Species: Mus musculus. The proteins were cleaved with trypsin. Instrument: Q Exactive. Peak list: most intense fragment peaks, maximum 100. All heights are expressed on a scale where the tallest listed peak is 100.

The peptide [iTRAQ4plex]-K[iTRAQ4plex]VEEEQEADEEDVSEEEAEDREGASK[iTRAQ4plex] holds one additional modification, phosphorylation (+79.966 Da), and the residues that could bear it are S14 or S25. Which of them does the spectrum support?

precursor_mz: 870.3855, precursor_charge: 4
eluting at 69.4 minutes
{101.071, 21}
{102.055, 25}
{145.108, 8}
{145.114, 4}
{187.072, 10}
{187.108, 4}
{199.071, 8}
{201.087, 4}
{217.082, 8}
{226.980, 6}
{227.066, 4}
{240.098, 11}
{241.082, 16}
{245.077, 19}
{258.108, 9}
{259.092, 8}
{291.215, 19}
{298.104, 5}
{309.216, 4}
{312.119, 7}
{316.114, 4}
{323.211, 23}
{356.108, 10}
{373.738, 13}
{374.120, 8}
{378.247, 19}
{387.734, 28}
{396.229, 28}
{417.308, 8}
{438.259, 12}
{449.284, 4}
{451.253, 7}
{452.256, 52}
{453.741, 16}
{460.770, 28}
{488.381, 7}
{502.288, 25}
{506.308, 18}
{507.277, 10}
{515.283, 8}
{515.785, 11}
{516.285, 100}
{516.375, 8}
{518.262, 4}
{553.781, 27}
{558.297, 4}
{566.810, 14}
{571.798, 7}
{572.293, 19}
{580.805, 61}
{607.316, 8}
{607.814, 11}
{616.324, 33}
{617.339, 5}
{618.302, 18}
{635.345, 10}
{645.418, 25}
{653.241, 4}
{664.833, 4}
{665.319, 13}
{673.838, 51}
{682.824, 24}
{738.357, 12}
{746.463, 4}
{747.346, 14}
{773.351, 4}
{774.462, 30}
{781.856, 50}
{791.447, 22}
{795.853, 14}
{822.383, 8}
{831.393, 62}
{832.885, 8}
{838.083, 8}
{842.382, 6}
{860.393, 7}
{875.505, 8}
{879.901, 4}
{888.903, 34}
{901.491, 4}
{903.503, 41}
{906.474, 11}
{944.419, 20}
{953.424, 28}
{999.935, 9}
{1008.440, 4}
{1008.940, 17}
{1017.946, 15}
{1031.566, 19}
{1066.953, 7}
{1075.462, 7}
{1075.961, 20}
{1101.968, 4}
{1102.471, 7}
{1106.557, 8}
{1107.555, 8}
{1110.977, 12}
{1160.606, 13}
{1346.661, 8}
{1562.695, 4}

Ion(s) y6²⁺ at 396.229, y9²⁺ at 553.781 and y11²⁺ at 682.824: match for S14, no match for S25. The residue carrying it is S14: [iTRAQ4plex]-K[iTRAQ4plex]VEEEQEADEEDVS[Phospho]EEEAEDREGASK[iTRAQ4plex].

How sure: 99%
Fragment assignments:
y1	291.22
y2	378.25
y3	449.28
y4	506.31
y5	635.35
y6	791.45
y6²⁺	396.23
y7	906.47
y7²⁺	453.74
y8²⁺	518.26
y9	1106.56
y9²⁺	553.78
y10²⁺	618.30
y11²⁺	682.82
y12²⁺	747.35
b1	417.31
b2	516.38
b3	645.42
b3²⁺	323.21
b4	774.46
b4²⁺	387.73
b5	903.50
b5²⁺	452.26
b6	1031.57
b6²⁺	516.29
b7	1160.61
b7²⁺	580.81
b8²⁺	616.32
b9	1346.66
b9²⁺	673.84
b10²⁺	738.36
b12²⁺	860.39
y5-H2O	617.34
y13-H3PO4	1562.70
y13-H3PO4²⁺	781.86
y14-H3PO4²⁺	831.39
y15-H3PO4²⁺	888.90
y16-H3PO4²⁺	953.42
y17-H3PO4²⁺	1017.95
y18-H3PO4²⁺	1075.46
y19-H3PO4²⁺	1110.98
b6-H2O²⁺	507.28
b7-H2O²⁺	571.80
b7-NH3²⁺	572.29
b8-H2O²⁺	607.32
b8-NH3²⁺	607.81
b9-H2O²⁺	664.83
b9-NH3²⁺	665.32
a2	488.38
a4	746.46
a5	875.51
int. AD	187.07
int. EA	201.09
int. DE-CO	217.08
int. DE-H2O	227.07
int. EQ-H2O	240.10
int. EE-H2O	241.08
int. DE	245.08
int. EQ	258.11
int. EE	259.09
int. EAD-H2O	298.10
int. EAD	316.11
int. DEE-H2O	356.11
int. DEE	374.12
imm Q	101.07
imm E	102.06
intact tag	145.11
y9 13C	1107.56